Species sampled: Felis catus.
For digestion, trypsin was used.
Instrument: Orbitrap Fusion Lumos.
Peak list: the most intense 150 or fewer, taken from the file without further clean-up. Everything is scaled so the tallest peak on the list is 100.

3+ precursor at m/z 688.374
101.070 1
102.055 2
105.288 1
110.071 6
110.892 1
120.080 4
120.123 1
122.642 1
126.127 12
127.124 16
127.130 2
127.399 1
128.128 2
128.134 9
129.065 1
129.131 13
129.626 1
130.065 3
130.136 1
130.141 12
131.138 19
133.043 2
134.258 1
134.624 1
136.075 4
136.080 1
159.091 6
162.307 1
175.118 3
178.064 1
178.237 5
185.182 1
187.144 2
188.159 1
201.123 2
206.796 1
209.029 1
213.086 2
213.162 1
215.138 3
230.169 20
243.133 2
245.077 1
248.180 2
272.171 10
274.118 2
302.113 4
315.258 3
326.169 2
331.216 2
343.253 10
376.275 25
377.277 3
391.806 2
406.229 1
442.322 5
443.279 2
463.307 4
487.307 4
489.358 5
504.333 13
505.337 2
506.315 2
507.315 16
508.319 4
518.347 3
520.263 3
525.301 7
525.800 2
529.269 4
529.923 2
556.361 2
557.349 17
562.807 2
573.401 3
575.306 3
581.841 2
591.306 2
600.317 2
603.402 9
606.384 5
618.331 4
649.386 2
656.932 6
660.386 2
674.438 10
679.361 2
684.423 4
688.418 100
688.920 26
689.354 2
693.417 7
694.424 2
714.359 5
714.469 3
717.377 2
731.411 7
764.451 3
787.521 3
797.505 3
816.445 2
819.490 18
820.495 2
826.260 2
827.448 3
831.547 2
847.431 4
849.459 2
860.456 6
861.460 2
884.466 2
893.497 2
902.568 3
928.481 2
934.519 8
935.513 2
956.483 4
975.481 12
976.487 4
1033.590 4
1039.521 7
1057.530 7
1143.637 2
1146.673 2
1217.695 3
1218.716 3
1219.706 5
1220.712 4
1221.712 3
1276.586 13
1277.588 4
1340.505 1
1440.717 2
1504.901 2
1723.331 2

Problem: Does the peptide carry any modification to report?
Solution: Yes, modified as follows: a TMT 6/10/11-plex tag on the N-terminus and a TMT 6/10/11-plex tag on K14.

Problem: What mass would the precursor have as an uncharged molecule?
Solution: 2062.100 Da. Working: subtract the proton mass 1.00728 from the m/z, then multiply by 3.

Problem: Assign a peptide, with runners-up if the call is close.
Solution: [TMT6plex]-TEGTLEDWDIAVQK[TMT6plex] (high, 99%)

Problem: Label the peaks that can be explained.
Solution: 376.275: y1, 504.333: y2, 603.402: y3, 674.438: y4, 787.521: y5, 331.216: b1, 618.331: b4, 731.411: b5, 860.456: b6, 975.481: b7, 1276.586: b9, 487.307: y2-NH3, 600.317: b4-H2O, 101.070: imm Q, 102.055: imm E, 159.091: imm W, 230.169: whole tag, 126.127: reporter, 127.124: reporter, 127.130: reporter, 128.128: reporter, 128.134: reporter, 129.131: reporter, 130.136: reporter, 130.141: reporter, 131.138: reporter, 377.277: y1 M+1, 505.337: y2 M+1, 861.460: b6 M+1, 976.487: b7 M+1, 1277.588: b9 M+1

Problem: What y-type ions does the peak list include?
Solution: y1, y2, y3, y4 and y5.

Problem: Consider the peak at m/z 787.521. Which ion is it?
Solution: For m/z 787.521, the assignment is y5: the last 5 residues (IAVQK), charge 1+.